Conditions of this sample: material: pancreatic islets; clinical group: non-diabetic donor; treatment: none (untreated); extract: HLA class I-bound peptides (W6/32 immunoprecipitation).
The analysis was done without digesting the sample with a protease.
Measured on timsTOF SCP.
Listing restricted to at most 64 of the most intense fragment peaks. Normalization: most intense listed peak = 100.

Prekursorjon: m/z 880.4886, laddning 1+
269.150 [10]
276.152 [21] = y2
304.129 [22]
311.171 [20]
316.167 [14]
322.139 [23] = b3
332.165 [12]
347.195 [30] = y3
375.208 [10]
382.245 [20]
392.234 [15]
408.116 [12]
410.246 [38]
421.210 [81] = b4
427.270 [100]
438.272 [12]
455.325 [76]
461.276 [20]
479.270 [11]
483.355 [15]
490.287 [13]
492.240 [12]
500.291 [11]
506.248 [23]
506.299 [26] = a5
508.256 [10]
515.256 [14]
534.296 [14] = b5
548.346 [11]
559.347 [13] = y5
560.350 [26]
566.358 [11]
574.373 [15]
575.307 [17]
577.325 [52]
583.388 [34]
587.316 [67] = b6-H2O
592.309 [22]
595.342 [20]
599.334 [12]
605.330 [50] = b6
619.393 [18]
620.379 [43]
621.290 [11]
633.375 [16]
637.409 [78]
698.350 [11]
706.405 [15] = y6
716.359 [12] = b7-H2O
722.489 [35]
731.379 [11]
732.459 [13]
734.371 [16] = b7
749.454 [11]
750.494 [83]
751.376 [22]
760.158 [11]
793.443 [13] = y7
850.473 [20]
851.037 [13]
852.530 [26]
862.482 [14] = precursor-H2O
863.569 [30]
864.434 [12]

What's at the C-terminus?
The residue is lysine (K).

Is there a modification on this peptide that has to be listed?
No, none.

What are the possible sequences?
SSFVLAEK [0.99]

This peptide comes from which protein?
Fatty acid synthase (FASN, P49327), residues 2107 to 2114.

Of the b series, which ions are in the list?
b3, b4, b5, b6 and b7.